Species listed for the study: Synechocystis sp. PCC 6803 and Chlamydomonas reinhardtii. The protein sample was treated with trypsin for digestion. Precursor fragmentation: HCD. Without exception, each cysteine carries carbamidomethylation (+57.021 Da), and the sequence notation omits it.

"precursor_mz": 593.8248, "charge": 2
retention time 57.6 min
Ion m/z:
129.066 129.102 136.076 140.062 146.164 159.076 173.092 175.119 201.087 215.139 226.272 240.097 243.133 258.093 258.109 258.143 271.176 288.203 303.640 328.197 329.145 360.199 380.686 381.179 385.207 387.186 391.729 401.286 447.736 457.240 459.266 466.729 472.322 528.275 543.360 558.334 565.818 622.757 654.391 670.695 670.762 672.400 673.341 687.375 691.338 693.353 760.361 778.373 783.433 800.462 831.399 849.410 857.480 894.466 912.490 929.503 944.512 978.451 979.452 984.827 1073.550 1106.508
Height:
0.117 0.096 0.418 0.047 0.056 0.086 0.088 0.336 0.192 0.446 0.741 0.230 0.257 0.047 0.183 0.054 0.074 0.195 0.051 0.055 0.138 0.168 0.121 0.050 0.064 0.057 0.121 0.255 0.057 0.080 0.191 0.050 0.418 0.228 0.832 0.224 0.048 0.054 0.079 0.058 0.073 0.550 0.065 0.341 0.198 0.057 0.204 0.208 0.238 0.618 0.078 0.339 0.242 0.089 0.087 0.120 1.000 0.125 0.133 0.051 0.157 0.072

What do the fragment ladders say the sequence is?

Precursor m/z = 593.8248, charge = 2+, neutral mass = 1185.635 Da.

y ladder as read from the C-terminus, with water plus a proton (19.018) as the base:
y1 175.119: +156.101 = R
y3 360.199: +185.080 = a gap that could be A + N, or G + Q
y4 459.266: +99.067 = V
y5 558.334: +99.068 = V
y6 687.375: +129.041 = E
y7 800.462: +113.087 = L/I
y8 857.480: +57.018 = G
y9 944.512: +87.032 = S
y10 1073.550: +129.038 = E
What remains between the final y ion and the whole peptide (MH+)? 113.09 = L/I

b series read N-terminus first; origin at a proton (1.007):
b2 243.133: +242.126 = a gap that could be E + L/I, or K + N
b4 387.186: +144.053 = a gap that could be G + S

Result: LESGLEVV[gap 185.080]R, incomplete where a mass is shown. Read L as L or I.

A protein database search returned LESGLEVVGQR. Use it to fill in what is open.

GQ weighs 185.080, for the gap of 185.080.
Total: 1185.635 Da calculated, 1185.635 Da from the precursor.

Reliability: almost certain, 99%
Fragment ions: y1 at 175.119 | y3 at 360.199 | y4 at 459.266 | y5 at 558.334 | y6 at 687.375 | y7 at 800.462 | y8 at 857.480 | y9 at 944.512 | y10 at 1073.550 | b2 at 243.133 | b4 at 387.186 | y7-NH3 at 783.433 | y7-H2O++ at 391.729 | y10-H2O++ at 528.275 | a2 at 215.139 | SGL internal at 258.143 | EVVG internal at 385.207